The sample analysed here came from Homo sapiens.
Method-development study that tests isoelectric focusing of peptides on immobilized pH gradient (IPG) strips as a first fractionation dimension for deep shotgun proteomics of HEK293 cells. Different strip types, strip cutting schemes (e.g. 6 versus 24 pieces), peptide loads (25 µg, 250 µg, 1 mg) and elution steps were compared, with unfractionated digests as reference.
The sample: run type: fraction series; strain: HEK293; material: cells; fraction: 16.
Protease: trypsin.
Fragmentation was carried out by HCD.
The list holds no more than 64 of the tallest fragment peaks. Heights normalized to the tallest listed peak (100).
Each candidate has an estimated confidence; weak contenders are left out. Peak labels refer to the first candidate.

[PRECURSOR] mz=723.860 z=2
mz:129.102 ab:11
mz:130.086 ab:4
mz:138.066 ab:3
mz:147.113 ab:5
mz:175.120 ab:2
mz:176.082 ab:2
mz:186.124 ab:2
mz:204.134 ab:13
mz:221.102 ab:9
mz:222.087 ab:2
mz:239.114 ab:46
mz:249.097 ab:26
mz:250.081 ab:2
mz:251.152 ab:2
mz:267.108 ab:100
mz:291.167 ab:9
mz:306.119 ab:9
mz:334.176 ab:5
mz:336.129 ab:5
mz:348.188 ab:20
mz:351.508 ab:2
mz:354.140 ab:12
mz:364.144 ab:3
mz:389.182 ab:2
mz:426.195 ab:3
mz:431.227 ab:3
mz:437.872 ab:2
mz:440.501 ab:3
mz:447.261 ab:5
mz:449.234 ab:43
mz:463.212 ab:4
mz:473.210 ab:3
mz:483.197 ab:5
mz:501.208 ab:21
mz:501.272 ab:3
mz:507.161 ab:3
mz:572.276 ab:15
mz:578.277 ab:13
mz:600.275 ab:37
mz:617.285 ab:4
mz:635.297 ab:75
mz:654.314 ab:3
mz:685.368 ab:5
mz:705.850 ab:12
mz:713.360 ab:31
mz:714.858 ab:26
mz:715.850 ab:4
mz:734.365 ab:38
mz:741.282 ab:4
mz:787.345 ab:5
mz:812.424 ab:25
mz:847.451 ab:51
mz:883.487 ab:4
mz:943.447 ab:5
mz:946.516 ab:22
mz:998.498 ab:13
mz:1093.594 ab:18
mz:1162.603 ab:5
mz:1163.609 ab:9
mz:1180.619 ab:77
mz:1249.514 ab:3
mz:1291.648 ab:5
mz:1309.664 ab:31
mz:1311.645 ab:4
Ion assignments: {"147.113": "y1", "204.134": "y2", "291.167": "y3", "348.188": "y4", "449.234": "y5", "578.277": "y6", "635.297": "y7", "734.365": "y8", "847.451": "y9", "946.516": "y10", "1093.594": "y11", "1180.619": "y12", "1309.664": "y13", "267.108": "b2", "354.140": "b3", "501.208": "b4", "600.275": "b5", "713.360": "b6", "812.424": "b7", "998.498": "b9", "129.102": "y1-H2O", "130.086": "y1-NH3", "186.124": "y2-H2O", "431.227": "y5-H2O", "617.285": "y7-H2O", "1162.603": "y12-H2O", "1291.648": "y13-H2O", "249.097": "b2-H2O", "250.081": "b2-NH3", "336.129": "b3-H2O", "483.197": "b4-H2O", "239.114": "a2", "685.368": "a6", "714.858": "precursor-H2O++", "334.176": "int(SFV)", "447.261": "int(SFVL)"}
Best match: HQ[Deamidated]SFVLVGETGSGK
Confidence in the match: 90%
Other candidates: -
Cleavages seen: 13 of 13 | From protein: ATP-dependent RNA helicase DHX15 (DHX15, O43143) | Position in protein: 153-166 | Species: Homo sapiens | Precursor neutral mass: 1445.705 Da | Residues the ladder does not order: none